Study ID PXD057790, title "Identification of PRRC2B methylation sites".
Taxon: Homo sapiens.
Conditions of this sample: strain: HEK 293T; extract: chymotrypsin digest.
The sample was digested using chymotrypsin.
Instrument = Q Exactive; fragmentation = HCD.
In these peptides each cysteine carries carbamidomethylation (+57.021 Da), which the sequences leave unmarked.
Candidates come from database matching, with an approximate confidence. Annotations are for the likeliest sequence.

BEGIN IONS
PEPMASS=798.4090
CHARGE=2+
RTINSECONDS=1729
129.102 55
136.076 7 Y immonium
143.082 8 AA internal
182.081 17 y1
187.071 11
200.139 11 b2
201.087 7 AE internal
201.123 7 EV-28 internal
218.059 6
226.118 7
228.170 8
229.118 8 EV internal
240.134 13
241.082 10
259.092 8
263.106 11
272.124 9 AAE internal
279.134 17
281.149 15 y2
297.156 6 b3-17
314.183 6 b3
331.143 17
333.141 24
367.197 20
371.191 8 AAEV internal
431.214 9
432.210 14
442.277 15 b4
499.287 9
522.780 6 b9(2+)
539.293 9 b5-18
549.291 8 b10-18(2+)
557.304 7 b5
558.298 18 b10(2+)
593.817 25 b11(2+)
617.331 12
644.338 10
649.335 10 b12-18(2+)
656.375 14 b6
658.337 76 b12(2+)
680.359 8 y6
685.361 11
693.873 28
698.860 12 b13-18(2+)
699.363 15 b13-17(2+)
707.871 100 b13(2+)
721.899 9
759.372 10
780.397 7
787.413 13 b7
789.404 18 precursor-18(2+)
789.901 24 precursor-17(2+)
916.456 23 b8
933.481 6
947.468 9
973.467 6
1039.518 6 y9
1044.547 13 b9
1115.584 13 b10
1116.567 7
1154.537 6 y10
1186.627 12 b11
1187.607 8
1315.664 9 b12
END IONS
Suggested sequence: KANKDVMEKAAEVY
Confidence: 99%
Modifications: none
Formula: C69H114N18O23S
Theoretical neutral mass: 1594.8025 Da
Explained intensity: 61%
Bonds covered: 12 of 13
From protein: Hepatoma-derived growth factor-related protein 2 (HDGFL2, Q7Z4V5)
Position in protein: 530-543
Stretches of unproven order: K1-A2